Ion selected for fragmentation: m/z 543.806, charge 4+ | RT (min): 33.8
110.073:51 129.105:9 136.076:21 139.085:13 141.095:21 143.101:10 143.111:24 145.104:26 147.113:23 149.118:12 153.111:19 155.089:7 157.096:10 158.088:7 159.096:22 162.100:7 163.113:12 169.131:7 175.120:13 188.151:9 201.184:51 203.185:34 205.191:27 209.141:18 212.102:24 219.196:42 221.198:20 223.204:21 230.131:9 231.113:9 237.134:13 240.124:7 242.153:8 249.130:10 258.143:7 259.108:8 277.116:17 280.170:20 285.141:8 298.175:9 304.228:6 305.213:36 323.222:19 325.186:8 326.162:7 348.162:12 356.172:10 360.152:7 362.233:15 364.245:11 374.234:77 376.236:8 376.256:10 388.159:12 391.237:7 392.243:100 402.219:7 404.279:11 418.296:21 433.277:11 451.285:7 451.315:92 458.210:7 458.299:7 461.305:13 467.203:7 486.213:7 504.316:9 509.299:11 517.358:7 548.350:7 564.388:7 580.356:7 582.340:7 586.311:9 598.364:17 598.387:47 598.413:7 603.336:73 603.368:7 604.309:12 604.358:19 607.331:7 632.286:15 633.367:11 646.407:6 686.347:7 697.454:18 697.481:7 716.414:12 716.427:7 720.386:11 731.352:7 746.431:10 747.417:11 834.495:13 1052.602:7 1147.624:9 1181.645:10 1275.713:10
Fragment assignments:
mz,ion
110.073,immonium H
305.213,tag ion
325.186,internal PNI
356.172,internal AFH
364.245,a1
392.243,b1
451.315,y1
461.305,a2
582.340,y7-H2O++
586.311,b3-NH3
598.387,y2
603.336,b3
697.454,y3
716.427,b4
720.386,y9-NH3++
834.495,y4
1052.602,y6
1181.645,y7
Best hit: [iTRAQ8plex]-SPNIQFEAFHVFK[iTRAQ8plex]
ID confidence: 99%
PTMs: an iTRAQ 8-plex tag on the N-terminus and an iTRAQ 8-plex tag on K13 | Bonds covered: 9 of 12 | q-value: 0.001 | Source protein: Calcium binding protein 39 like (CAB39L, A0ABI7Z1V4) | Residues: 266-278 | Taxon: Felis catus | Residues the ladder does not order: P2-N3, Q5-F6, A8-F9

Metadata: In terms of species, the sample is from Felis catus. Tissue lysed in urea/thiourea, trypsin digestion, 8-plex iTRAQ labelling, SCX into 20 fractions, nanoLC on C18, TripleTOF 5600 data-dependent acquisition. Sample conditions: time: 7 days post-infection. Proteolysis was carried out with trypsin. Acquisition was done on TripleTOF 5600.